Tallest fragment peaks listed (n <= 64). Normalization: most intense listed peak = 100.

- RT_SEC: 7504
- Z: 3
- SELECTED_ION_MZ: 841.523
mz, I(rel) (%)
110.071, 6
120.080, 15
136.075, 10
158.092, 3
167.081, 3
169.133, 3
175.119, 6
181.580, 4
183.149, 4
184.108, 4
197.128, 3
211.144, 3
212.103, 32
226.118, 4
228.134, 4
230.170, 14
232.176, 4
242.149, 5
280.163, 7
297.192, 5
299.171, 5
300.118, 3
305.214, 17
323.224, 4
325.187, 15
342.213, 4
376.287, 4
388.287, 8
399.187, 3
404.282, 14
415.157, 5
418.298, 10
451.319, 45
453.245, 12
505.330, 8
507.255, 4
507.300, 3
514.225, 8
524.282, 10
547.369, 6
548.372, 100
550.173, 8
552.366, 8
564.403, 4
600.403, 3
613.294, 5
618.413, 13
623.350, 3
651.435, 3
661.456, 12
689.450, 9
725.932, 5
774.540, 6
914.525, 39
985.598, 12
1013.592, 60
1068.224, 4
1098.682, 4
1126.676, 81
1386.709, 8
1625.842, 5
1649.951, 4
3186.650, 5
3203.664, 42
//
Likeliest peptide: (tmtpro)-VTIAQ(-nh3)GGVLPNIQAVLLPK(tmtpro) (70%)
Peaks accounted for: y1 451.319, y2 548.372, y3 661.456, y4 774.540, b1 404.282, b2 505.330, b3 618.413, b4 689.450, b7 914.525, b8 1013.592, b9 1126.676, b14 1649.951, b3-H2O 600.403, a1 376.287, a8 985.598, a9 1098.682, internal LP-CO 183.149, internal PN-CO 184.108, internal LP 211.144, internal PN 212.103, internal NI 228.134, internal IQ 242.149, internal QAV 299.171, internal LPN 325.187, internal PNIQ 453.245, internal PNIQA 524.282, internal PNIQAV 623.350, cleaved tag 305.214

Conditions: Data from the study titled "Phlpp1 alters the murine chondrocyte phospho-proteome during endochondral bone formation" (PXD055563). The biological source of the sample is Mus musculus. The study asks whether the phosphatases Phlpp1 and Phlpp2 regulate endochondral ossification and how their loss changes chondrocyte signaling. Chondrocytes from wild type, Phlpp1-/-, Phlpp2-/- and Phlpp1/2 double knockout mice were profiled by TMTpro-multiplexed total and phospho-proteomics, alongside transcriptomics. Digestion protease: trypsin. Analysis was carried out on Orbitrap Fusion Lumos.